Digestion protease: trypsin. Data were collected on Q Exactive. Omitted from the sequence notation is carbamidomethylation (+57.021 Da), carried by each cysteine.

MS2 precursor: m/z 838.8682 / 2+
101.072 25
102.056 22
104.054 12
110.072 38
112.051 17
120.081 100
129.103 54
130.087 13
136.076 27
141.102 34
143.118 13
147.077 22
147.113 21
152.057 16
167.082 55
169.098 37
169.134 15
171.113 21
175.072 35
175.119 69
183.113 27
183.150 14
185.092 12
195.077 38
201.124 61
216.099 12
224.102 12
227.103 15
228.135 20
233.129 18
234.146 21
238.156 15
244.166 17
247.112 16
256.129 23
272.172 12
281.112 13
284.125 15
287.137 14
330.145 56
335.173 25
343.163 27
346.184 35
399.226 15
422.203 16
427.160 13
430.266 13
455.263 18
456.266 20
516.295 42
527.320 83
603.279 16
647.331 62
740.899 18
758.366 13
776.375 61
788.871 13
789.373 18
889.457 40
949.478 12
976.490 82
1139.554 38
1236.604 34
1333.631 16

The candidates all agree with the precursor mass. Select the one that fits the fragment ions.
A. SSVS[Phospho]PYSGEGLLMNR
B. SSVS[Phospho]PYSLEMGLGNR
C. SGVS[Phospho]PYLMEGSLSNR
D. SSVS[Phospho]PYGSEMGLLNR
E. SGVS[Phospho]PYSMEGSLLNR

It is B, SSVS[Phospho]PYSLEMGLGNR.

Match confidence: probable
Peaks accounted for: 102.06 [immonium E]; 104.05 [immonium M]; 136.08 [immonium Y]; 147.08 [a2]; 175.07 [b2]; 175.12 [y1]; 228.14 [int. GLG]; 256.13 [b3-H2O]; 343.16 [b4-H3PO4]; 346.18 [y3]; 516.30 [y5]; 603.28 [b6-H3PO4]; 647.33 [y6]; 758.37 [y7-H2O]; 776.38 [y7]; 889.46 [y8]; 976.49 [y9]; 1139.55 [y10]; 1236.60 [y11]